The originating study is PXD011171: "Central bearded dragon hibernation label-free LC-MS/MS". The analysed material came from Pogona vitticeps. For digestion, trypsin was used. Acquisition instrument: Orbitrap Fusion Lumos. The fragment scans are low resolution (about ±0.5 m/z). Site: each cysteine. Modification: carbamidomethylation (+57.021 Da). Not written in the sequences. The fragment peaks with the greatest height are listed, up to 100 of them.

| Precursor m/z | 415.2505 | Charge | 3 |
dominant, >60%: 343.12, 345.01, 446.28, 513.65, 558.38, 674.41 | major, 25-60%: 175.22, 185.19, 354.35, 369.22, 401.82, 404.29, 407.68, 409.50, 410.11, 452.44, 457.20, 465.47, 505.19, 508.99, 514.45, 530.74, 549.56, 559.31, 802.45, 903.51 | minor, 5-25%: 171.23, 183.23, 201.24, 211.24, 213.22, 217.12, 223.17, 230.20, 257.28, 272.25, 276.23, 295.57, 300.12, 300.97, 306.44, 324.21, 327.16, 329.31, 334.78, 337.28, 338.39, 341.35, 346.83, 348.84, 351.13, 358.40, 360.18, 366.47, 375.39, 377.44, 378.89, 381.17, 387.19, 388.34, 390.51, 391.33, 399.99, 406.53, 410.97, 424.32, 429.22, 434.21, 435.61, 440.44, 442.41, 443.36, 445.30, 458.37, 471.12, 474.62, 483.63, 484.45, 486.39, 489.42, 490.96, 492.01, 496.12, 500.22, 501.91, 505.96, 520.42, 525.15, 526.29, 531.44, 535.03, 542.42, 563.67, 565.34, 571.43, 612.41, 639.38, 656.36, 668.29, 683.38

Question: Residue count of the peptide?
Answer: 12 residues.

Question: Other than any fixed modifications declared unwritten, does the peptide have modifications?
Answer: No reportable modification.

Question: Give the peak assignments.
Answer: 446.28 y5, 674.41 y7, 802.45 y8, 401.82 y8 2+, 903.51 y9, 452.44 y9 2+, 508.99 y10 2+, 558.38 y11 2+, 341.35 b3, 442.41 b4, 399.99 b7 2+, 513.65 b10 2+, 429.22 y5-NH3, 324.21 b3-NH3, 424.32 b4-H2O, 343.12 b6 2+ or b10 3+, 549.56 b11 2+ or y11-H2O 2+

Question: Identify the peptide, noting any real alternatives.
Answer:
* KVLTKDLGGNAK: 99%

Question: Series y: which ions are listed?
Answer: y5, y7, y8, y9, y10 and y11.

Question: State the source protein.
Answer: Isocitrate dehydrogenase [NAD] subunit, mitochondrial (IDH3A, A0A6J0T351), residues 338 to 349.

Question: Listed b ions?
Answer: b3, b4, b7 and b10.

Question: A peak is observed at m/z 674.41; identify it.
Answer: m/z 674.41: y7, the last 7 residues (DLGGNAK), charge 1+.